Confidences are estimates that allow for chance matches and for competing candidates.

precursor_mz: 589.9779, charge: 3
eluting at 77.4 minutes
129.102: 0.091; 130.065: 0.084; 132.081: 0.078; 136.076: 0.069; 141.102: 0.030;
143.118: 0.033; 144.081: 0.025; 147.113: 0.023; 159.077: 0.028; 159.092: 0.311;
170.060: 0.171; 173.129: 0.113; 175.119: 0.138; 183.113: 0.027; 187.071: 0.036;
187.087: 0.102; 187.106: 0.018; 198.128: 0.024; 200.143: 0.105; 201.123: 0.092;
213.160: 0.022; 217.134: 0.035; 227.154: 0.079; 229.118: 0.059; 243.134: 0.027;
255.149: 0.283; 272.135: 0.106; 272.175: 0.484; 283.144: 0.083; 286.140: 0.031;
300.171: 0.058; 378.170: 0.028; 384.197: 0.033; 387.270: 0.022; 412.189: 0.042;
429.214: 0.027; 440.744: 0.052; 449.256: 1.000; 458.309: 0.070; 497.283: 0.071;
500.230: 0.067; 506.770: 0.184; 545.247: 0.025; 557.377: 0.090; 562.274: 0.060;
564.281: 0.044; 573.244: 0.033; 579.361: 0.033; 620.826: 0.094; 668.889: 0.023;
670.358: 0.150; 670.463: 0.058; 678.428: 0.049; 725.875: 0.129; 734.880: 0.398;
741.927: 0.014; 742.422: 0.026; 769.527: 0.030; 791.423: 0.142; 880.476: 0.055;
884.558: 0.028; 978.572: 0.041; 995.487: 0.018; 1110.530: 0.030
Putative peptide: WIEVLDDPFRPQPR, firm, 99%
Formula: C82H122N22O22; Calculated monoisotopic mass: 1766.9104 Da; Error: +0.8 ppm; Backbone bonds with an ion: 10 of 13; Species: Myxococcus xanthus; Precursor neutral mass: 1766.912 Da; Residues the ladder does not order: P8-R10, P11-Q12
Peak annotations: y1+ = 175.119, y2+ = 272.175, y4+ = 497.283, y7++ = 449.256, y8++ = 506.770, y9++ = 564.281, y10++ = 620.826, y11++ = 670.358, y12++ = 734.880, y13++ = 791.423, b2+ = 300.171, b3+ = 429.214, y2-NH3+ = 255.149, y7-NH3+ = 880.476, y7-NH3++ = 440.744, y9-NH3+ = 1110.530, y12-H2O++ = 725.875, EV-CO internal = 201.123, VL internal = 213.160, EV internal = 229.118, IE internal = 243.134, immonium W = 159.092

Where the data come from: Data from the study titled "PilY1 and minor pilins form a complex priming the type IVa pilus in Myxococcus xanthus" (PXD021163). Derived from Myxococcus xanthus DK 1622. The sample: strain: DK1622 derivative. Protease used: trypsin. Instrument used: Q Exactive.